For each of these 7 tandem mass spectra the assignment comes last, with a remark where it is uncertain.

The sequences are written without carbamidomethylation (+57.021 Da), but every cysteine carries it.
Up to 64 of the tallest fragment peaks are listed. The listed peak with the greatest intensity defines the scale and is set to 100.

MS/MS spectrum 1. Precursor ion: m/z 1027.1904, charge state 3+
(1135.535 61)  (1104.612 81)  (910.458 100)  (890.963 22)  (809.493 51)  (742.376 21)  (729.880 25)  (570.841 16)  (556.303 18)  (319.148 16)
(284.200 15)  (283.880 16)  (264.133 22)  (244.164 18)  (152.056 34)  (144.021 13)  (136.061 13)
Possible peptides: unassigned
Precursor neutral mass: 3078.549 Da

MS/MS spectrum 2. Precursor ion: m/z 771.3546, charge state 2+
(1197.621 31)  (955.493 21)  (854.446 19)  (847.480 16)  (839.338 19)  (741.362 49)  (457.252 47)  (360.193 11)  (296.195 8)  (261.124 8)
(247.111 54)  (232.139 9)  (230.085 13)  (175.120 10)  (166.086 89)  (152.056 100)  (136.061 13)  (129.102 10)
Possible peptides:
  VM(ox)LETLSQS(ph)PQGR (confidence 85%)
  VM(ox)LETLS(ph)QSPQGR (confidence 15%)
Positional isomers that this scan does not fully resolve.
Cleavages seen: 6 of 12 | Source protein: Poly(rC)-binding protein 1 (PCBP1, Q15365) | Organism: Homo sapiens | Precursor neutral mass: 1540.695 Da | Residues whose order the peaks leave open: V1-M2, E4-L6, S7-S9, P10-Q11
Peak identities, assuming the first: y1 (175.120); y2 (232.139); y4 (457.252); y7 (839.338); b2 (247.111); b3 (360.193); y7-H3PO4 (741.362); y8-H3PO4 (854.446); y9-H3PO4 (955.493); y11-H3PO4 (1197.621); b3-CH4SO (296.195); internal-M(ox)L (261.124)

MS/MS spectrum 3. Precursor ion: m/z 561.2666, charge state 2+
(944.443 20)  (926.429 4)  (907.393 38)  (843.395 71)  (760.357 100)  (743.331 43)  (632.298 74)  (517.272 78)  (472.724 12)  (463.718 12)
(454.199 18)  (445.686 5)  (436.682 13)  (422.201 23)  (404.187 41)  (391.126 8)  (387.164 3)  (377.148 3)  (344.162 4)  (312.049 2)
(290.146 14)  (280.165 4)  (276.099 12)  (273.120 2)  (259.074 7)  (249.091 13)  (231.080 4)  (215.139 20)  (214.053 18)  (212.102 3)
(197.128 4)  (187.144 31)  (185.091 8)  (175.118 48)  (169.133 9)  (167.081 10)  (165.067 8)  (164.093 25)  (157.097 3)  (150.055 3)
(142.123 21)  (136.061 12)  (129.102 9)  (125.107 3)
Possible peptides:
  LTM(ox)QN(deam)LNDR (confidence 99%)
Cleavages seen: 7 of 8 | Precursor neutral mass: 1120.519 Da | Residues whose order the peaks leave open: L1-T2
Peak identities: y1 (175.118); y2 (290.146); y3 (404.187); y4 (517.272); y5 (632.298); y6 (760.357); y7 (907.393); y7++ (454.199); b2 (215.139); y2-NH3 (273.120); y3-NH3 (387.164); y6-NH3 (743.331); y7-CH4SO (843.395); y7-CH4SO++ (422.201); y7-NH3++ (445.686); y8-CH4SO (944.443); b2-H2O (197.128); b3-H2O (344.162); a2 (187.144); internal-TM(ox)-H2O (231.080); internal-TM(ox) (249.091); internal-M(ox)Q (276.099); internal-TM(ox)Q (377.148); internal-M(ox)QN(deam) (391.126)

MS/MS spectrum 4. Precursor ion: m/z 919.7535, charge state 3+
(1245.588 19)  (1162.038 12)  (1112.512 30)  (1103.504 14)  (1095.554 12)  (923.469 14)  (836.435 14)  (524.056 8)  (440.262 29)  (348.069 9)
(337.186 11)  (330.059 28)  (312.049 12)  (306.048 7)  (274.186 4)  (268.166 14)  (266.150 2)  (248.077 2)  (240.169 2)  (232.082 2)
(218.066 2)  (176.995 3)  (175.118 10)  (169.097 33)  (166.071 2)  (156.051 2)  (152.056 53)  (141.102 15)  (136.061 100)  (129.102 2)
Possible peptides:
  PAPAVGEAEDKENQQATSGPNQPS(ph)VR (confidence 90%)
Cleavages seen: 5 of 25 | Source protein: Y-box-binding protein 3 (YBX3, P16989) | Organism: Homo sapiens | Precursor neutral mass: 2756.239 Da | Residues whose order the peaks leave open: P1-A2, V5-S24
Peak identities: y1 (175.118); y2 (274.186); b2 (169.097); b3 (266.150); b4 (337.186); y4-H3PO4 (440.262); y8-H3PO4 (836.435); y9-H3PO4 (923.469); y11-H3PO4 (1095.554); y21-H3PO4++ (1112.512); y22-H3PO4++ (1162.038); a2 (141.102); internal-PAV (268.166)

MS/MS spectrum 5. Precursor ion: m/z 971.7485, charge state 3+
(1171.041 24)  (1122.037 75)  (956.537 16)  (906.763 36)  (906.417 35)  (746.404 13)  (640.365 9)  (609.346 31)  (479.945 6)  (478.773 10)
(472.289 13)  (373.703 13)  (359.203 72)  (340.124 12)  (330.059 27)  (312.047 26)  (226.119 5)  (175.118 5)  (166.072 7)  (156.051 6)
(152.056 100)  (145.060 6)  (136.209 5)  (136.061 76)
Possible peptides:
  SGSGS(ph)VGN(deam)GS(ph)SRYSPSQNSPIHHIPSR (confidence 50%)
  SGSGSVGNGSSRYS(ph)PSQNS(ph)PIHHIPSR isolated at M+1 (confidence 5%)
  SGSGS(ph)VGNGS(ph)SRYSPSQN(deam)SPIHHIPSR (confidence 5%)
  something else (confidence 40%)
Precursor neutral mass: 2912.224 Da
Peak identities, assuming the first: y1 (175.118); y3 (359.203); y4 (472.289); y5 (609.346); y6 (746.404); y6++ (373.703); y8 (956.537); y8++ (478.773); b2 (145.060)

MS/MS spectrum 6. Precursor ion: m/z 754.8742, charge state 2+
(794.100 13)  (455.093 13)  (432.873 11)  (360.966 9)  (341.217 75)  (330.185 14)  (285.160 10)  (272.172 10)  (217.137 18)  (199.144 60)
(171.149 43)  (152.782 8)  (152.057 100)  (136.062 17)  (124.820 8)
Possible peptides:
  VVMLETLSQS(ph)PPK (confidence 35%)
  VVMLETLS(ph)QSPPK (confidence 10%)
  VVMLET(ph)LSQSPPK (confidence 10%)
  something else (confidence 45%)
Positional isomers that this scan does not fully resolve.
Precursor neutral mass: 1507.734 Da
Peak identities, assuming the first: y3 (341.217); b2 (199.144); b3 (330.185); a2 (171.149)

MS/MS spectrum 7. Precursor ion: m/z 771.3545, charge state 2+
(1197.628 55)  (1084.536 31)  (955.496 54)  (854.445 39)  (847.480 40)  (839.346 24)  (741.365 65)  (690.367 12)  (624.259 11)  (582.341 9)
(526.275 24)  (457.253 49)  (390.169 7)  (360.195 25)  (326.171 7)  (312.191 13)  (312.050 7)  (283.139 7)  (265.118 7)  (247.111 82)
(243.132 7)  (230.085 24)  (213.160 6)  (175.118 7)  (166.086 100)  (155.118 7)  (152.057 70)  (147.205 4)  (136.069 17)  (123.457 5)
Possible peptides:
  VM(ox)LETLSQS(ph)PQGR (confidence 98%)
Cleavages seen: 6 of 12 | Source protein: Poly(rC)-binding protein 1 (PCBP1, Q15365) | Organism: Homo sapiens | Precursor neutral mass: 1540.694 Da | Residues whose order the peaks leave open: V1-M2, E4-L6, S7-Q8, P10-G12
Peak identities: y1 (175.118); y4 (457.253); y5 (624.259); y7 (839.346); b2 (247.111); b3 (360.195); y5-H3PO4 (526.275); y7-H3PO4 (741.365); y8-H3PO4 (854.445); y9-H3PO4 (955.496); y11-H3PO4 (1197.628); b10-H3PO4 (1084.536); internal-LE (243.132); internal-PQG (283.139); internal-M(ox)LE (390.169)

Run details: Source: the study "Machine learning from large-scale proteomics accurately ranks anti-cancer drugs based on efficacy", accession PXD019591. The sample material stems from Homo sapiens. The digesting enzyme was trypsin. The data come from Q Exactive Plus.